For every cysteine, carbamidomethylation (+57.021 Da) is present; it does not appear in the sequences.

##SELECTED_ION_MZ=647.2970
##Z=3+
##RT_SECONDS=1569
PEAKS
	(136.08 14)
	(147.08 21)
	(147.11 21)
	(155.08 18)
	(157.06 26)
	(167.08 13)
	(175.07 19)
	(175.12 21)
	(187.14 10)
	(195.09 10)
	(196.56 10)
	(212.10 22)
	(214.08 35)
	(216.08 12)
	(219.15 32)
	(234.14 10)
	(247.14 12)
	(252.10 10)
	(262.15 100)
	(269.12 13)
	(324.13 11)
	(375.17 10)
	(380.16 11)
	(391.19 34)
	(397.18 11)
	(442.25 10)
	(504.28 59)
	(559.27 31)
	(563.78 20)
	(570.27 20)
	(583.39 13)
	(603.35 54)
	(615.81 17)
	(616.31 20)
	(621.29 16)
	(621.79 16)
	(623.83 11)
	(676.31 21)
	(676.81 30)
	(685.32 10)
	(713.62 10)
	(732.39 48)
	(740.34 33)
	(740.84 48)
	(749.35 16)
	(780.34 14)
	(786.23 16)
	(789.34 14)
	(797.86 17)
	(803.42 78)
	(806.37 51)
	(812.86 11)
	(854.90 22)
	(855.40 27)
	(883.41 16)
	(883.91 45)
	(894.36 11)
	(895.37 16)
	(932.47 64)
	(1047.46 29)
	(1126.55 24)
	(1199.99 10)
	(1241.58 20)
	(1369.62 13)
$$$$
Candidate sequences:
1. SSGPNQQDGHEAEVIESR (99%)
Calculated mass: 1938.8668 Da; Share of listed intensity explained: 71%; Bond coverage: 15 of 17; From protein: Perilipin (PLIN2, A0A671YVB0); Location: 285-302; Precursor neutral mass: 1938.869 Da; Order not shown by the fragments: G9-H10
Peak assignments:
ion	m/z
a2	147.08
GP internal	155.08
b2-18	157.06
b2	175.07
y1	175.12
GH internal	195.09
PN internal	212.10
b3-18	214.08
y2	262.15
GPN internal	269.12
GHE internal	324.13
y3	391.19
GPNQ internal	397.18
y4	504.28
y10^2	563.78
y15^3	570.27
y5	603.35
y11^2	621.29
y11^2 13C	621.79
y12-18^2	676.31
y12-17^2	676.81
y12^2	685.32
y6	732.39
y13-18^2	740.34
y13-17^2	740.84
y13^2	749.35
y14-17^2	797.86
y7	803.42
y14^2	806.37
y15^2	854.90
y15^2 13C	855.40
y16^2	883.41
y8	932.47
y10	1126.55
y11	1241.58
y12	1369.62

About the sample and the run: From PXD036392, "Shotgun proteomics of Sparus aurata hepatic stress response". The sample originates from Sparus aurata. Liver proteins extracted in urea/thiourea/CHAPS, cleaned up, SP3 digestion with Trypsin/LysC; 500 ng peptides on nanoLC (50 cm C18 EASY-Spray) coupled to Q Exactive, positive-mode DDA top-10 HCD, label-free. Proteolytic enzyme: trypsin. Spectra from Q Exactive.